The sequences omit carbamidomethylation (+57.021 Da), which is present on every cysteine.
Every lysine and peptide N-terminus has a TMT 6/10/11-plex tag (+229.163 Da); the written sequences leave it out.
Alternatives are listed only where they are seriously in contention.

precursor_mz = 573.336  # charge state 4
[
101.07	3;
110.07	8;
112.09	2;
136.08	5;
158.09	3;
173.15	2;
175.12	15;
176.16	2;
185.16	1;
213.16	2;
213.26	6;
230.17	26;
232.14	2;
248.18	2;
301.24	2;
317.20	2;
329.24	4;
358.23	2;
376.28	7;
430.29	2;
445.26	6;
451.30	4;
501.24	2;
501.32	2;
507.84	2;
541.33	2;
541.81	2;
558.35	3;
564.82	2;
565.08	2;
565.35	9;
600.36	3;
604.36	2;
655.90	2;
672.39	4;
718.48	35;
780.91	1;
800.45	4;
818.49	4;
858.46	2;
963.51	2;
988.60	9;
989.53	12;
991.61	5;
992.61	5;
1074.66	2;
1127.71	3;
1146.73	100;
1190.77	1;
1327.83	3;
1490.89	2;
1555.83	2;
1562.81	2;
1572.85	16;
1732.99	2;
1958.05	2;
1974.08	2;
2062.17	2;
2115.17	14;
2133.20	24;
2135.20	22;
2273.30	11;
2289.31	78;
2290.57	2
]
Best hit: SQLNQYHKDVSKR - very high
Modified residues: only the fixed ones
Monoisotopic mass: 2289.3162 Da
Matched intensity: 29%
Cleavages seen: 9 of 12
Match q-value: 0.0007
Protein's organism: Homo sapiens
Observed mass: 2289.315 Da
Residues the ladder does not order: K8-D9, V10-K12
Peak assignments:
[
101.07	3 (imm. Q);
110.07	8 (imm. H);
112.09	2 (imm. R-17);
136.08	5 (imm. Y);
158.09	3 (y1-17);
173.15	2 (unknown);
175.12	15 (y1);
176.16	2 (unknown);
185.16	1 (unknown);
213.16	2 (unknown);
213.26	6 (unknown);
230.17	26 (intact tag);
232.14	2 (unknown);
248.18	2 (unknown);
301.24	2 (unknown);
317.20	2 (b1);
329.24	4 (unknown);
358.23	2 (unknown);
376.28	7 (unknown);
430.29	2 (unknown);
445.26	6 (b2);
451.30	4 (unknown);
501.24	2 (unknown);
501.32	2 (unknown);
507.84	2 (unknown);
541.33	2 (unknown);
541.81	2 (unknown);
558.35	3 (b3);
564.82	2 (unknown);
565.08	2 (unknown);
565.35	9 (unknown);
600.36	3 (unknown);
604.36	2 (unknown);
655.90	2 (y7-17^2);
672.39	4 (b4);
718.48	35 (y4);
780.91	1 (unknown);
800.45	4 (b5);
818.49	4 (unknown);
858.46	2 (unknown);
963.51	2 (b6);
988.60	9 (unknown);
989.53	12 (unknown);
991.61	5 (unknown);
992.61	5 (unknown);
1074.66	2 (unknown);
1127.71	3 (unknown);
1146.73	100 (unknown);
1190.77	1 (y6);
1327.83	3 (y7);
1490.89	2 (y8);
1555.83	2 (b9-17);
1562.81	2 (unknown);
1572.85	16 (b9);
1732.99	2 (y10);
1958.05	2 (unknown);
1974.08	2 (unknown);
2062.17	2 (unknown);
2115.17	14 (unknown);
2133.20	24 (unknown);
2135.20	22 (unknown);
2273.30	11 (unknown);
2289.31	78 (unknown);
2290.57	2 (unknown)
]

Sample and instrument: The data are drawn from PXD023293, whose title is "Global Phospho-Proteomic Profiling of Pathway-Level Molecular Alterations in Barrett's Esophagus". The biological source of the sample is Homo sapiens. Recorded for this sample: material: esophageal biopsy; multiplexed: Barrett's esophagus, paired adjacent normal and non-Barrett's control biopsies. enzyme=trypsin. For these measurements the instrument was Q Exactive HF-X. Where isotope peaks gave a fragment's charge, it was converted to its singly charged m/z.